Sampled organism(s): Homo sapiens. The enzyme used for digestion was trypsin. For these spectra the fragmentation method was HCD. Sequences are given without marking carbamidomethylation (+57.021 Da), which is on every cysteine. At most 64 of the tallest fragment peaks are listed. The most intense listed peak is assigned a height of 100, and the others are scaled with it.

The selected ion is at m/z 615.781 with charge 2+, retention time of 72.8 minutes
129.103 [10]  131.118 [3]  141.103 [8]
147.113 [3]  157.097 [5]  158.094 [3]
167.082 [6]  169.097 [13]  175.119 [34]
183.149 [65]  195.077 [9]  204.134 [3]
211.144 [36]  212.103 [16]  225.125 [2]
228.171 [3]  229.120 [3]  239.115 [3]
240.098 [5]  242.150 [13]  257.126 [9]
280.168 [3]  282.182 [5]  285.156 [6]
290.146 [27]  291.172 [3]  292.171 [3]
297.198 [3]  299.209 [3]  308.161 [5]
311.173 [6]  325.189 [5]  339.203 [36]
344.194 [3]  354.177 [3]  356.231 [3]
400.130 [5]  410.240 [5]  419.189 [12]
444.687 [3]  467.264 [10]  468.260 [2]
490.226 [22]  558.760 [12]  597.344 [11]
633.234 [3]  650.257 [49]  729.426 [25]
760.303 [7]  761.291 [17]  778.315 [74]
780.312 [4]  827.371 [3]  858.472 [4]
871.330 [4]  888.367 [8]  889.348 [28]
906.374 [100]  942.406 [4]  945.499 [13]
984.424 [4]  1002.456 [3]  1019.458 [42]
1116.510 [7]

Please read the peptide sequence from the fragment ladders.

Given a precursor m/z of 615.781 and a charge of 2+, the neutral mass equals 1229.547 Da.

Beginning at water plus a proton (19.018), read the y ions from the C-terminus:
y1 175.119: +156.101 = R
y2 290.146: +115.027 = D
y3 419.189: +129.043 = E
y4 490.226: +71.037 = A
y5 650.257: +160.031 = C(+57.02)
y6 778.315: +128.058 = Q
y7 906.374: +128.059 = Q
y8 1019.458: +113.084 = L/I
y9 1116.510: +97.052 = P
Last y ion to whole peptide (MH+): 114.04 = maybe N, or G + G

Reading from the N-terminal end, the b series starts at a proton (1.007):
b2 212.103: +211.096 = possibly N + P
b3 325.189: +113.086 = L/I

What the steps support is [gap 114.04]PLQQCAEDR; they leave the rest open. L stands for leucine or isoleucine, which have the same mass.

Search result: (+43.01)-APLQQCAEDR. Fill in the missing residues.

Gap 114.04 -> (+43.01)-A (114.043)
Calculated mass 1229.546 Da; observed 1229.547 Da.

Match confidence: 99%
Fragment assignments:
158.094 → y1-NH3
175.119 → y1
183.149 → PL-CO internal
211.144 → PL internal
212.103 → b2
242.150 → LQ internal
257.126 → QQ internal
290.146 → y2
325.189 → b3
339.203 → PLQ internal
419.189 → y3
444.687 → y7-H2O++
467.264 → PLQQ internal
490.226 → y4
558.760 → y9++
633.234 → y5-NH3
650.257 → y5
760.303 → y6-H2O
761.291 → y6-NH3
778.315 → y6
888.367 → y7-H2O
889.348 → y7-NH3
906.374 → y7
1019.458 → y8
1116.510 → y9